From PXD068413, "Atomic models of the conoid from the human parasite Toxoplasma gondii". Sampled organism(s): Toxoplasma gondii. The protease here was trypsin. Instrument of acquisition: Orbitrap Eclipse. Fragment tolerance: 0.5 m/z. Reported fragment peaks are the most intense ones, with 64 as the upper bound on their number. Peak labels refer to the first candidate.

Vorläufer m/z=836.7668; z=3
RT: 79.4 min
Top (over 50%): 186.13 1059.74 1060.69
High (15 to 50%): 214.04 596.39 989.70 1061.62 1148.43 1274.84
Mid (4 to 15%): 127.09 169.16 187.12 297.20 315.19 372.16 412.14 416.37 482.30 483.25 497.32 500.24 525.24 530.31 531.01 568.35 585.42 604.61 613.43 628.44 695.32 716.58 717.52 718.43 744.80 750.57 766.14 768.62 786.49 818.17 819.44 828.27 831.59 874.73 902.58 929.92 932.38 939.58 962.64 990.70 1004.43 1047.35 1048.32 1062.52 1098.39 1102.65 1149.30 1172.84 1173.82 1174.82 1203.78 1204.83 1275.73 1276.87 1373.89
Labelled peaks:
- a_2 or y_2-H2O, 186.13
- y_22^2+, 1148.43
- y_10, 989.70
- y_13, 1274.84
- y_8, 831.59
- y_20^2+ or b_20^2+, 1047.35
- b_23-H2O^2+, 1172.84
- y_13 iso1, 1275.73
- y_10 iso1, 990.70
- b_10^2+, 568.35
- y_7, 716.58
- y_16^2+, 818.17
- y_12, 1203.78
- b_3, 315.19
- y_15^2+, 744.80
- y_14, 1373.89
- y_12 iso1, 1204.83
- y_9, 902.58
- y_11, 1102.65
- b_3-H2O, 297.20
Proposed sequence: NVTTSEEIFNVATISAN[Deamidated]GDKVIGK [fairly confident]
Modified residues: deamidation on N17
Formula: C108H178N28O40
Calculated monoisotopic mass: 2507.2755 Da
Precursor error: +1.2 ppm
Intensity explained: 35%
Bond coverage: 12 of 23
Protein: Heat shock protein HSP60 (HSP60, A0A125YNH2)
Taxon: Toxoplasma gondii
Neutral mass: 2507.279 Da
Stretches of unproven order: N1-V2, T4-I8, G18-K24